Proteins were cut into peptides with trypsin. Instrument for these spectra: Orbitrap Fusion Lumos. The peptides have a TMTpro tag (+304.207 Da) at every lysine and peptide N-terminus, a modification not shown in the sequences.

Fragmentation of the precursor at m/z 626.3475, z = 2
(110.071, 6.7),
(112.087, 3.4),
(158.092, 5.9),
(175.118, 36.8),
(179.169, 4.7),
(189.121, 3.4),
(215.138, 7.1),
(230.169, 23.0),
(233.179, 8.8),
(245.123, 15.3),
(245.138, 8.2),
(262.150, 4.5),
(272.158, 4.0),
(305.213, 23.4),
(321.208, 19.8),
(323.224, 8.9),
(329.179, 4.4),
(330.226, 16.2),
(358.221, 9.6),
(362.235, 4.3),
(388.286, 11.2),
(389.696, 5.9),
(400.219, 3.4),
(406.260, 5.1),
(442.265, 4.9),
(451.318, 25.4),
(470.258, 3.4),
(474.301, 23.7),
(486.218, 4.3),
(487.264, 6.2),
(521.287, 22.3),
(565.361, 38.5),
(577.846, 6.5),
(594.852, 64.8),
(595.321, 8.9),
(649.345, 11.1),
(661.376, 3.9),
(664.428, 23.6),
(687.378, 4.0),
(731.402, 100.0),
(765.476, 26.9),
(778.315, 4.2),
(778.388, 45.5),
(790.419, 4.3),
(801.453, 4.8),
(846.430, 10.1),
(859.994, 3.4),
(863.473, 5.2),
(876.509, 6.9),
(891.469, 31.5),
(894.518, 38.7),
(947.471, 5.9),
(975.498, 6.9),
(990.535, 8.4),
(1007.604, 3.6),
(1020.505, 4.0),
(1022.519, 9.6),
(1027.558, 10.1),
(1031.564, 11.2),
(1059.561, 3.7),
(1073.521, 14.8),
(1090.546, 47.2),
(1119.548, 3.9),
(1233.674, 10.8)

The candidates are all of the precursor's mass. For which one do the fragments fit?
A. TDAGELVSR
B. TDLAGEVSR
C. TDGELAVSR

Option A, TDAGELVSR. b and y ions matched: 11 for A, 8 for B and 8 for C.

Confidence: 99%
Fragment annotation: 112.09 is immonium R-NH3; 158.09 is y1-NH3; 175.12 is y1; 245.12 is y2-NH3; 262.15 is y2; 305.21 is tag ion; 406.26 is b1; 474.30 is y4; 521.29 is b2; 649.35 is b4; 731.40 is y7; 778.39 is b5; 846.43 is y8; 863.47 is a6; 891.47 is b6; 990.54 is b7; 1059.56 is b8-H2O